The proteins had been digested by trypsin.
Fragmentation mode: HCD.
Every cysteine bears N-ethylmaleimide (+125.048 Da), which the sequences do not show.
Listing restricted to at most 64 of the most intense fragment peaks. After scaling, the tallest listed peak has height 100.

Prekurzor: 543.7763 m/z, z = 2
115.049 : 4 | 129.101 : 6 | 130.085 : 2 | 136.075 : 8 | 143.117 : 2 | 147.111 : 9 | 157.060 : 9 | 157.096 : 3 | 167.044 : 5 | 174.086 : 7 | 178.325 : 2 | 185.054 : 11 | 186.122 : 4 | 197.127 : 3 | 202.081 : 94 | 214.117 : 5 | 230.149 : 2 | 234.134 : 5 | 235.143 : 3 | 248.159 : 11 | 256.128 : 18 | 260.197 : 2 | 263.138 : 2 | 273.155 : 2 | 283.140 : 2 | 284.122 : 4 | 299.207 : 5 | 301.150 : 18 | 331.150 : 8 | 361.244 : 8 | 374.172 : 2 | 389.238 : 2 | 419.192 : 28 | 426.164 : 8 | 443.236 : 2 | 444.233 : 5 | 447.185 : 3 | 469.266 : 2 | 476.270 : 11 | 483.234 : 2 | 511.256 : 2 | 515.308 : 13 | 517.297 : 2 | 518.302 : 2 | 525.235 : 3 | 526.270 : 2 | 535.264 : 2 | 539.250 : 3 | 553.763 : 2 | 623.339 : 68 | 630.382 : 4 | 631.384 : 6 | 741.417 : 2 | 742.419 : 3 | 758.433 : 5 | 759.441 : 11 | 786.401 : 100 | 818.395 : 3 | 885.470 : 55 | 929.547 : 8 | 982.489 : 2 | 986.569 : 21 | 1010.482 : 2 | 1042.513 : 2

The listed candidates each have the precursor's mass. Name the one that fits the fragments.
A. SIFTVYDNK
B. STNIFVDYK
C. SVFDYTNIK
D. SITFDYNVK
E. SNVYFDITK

Select E (SNVYFDITK). Match counts for b and y ions: 2 for A, 1 for B, 2 for C, 1 for D and 10 for E.

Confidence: near certain
Fragment ions: 786.401 y6, 202.081 b2, 623.339 y5, 885.470 y7, 301.150 b3, 248.159 y2, 476.270 y4, 185.054 b2-NH3, 147.111 y1, 136.075 immonium Y, 426.164 internal YFD, 361.244 y3, 174.086 a2, 129.101 y1-H2O, 284.122 b3-NH3, 235.143 internal VY-CO, 525.235 internal VYFD, 447.185 b4-NH3, 539.250 internal YFDI, 230.149 y2-H2O, 130.085 y1-NH3, 263.138 internal VY, 443.236 y7++, 535.264 p-NH3++, 273.155 a3, 283.140 b3-H2O, 982.489 y8-NH3
Probably mixed in: VGGLQLQELK (2+), giving 157.096 b2, 214.117 b3, 260.197 y2, 389.238 y3, 517.297 y4, 630.382 y5, 758.433 y6